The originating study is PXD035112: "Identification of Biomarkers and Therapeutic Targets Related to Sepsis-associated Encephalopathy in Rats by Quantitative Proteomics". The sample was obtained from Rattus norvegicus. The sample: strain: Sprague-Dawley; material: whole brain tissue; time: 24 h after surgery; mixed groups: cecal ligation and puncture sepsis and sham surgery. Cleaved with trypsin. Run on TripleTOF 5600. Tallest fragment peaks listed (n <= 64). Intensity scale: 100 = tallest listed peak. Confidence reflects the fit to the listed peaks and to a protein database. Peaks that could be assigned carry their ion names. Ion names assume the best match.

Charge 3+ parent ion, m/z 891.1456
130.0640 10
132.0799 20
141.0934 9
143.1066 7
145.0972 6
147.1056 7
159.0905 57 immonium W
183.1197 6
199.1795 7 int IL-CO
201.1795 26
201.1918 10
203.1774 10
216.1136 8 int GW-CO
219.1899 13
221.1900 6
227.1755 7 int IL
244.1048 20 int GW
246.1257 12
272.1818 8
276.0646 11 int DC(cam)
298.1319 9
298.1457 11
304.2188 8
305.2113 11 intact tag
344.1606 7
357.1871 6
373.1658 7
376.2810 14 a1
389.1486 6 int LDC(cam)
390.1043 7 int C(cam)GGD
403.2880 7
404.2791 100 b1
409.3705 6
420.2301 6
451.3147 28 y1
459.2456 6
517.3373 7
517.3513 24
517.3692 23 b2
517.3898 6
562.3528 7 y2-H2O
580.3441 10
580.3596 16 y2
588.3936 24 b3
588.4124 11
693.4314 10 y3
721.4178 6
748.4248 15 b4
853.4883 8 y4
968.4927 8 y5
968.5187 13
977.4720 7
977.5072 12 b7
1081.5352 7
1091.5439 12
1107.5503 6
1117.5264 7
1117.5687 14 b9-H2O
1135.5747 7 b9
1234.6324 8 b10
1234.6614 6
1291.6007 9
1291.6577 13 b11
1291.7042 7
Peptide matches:
* (itraq8)-VLAC(cam)GGDGTVGWILDC(cam)IEK(itraq8): almost certain, 99%
Mods: an iTRAQ 8-plex tag on the N-terminus, carbamidomethylation on C4, carbamidomethylation on C16 and an iTRAQ 8-plex tag on K19 | Formula: C103[13C]14H191N29[15N]2O35S2 | Calculated mass: 2670.3971 Da | Precursor mass error: +6.7 ppm | Cleavages seen: 13 of 18 | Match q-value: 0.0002 | Stretches of unproven order: G5-D7, G8-T9, W12-L14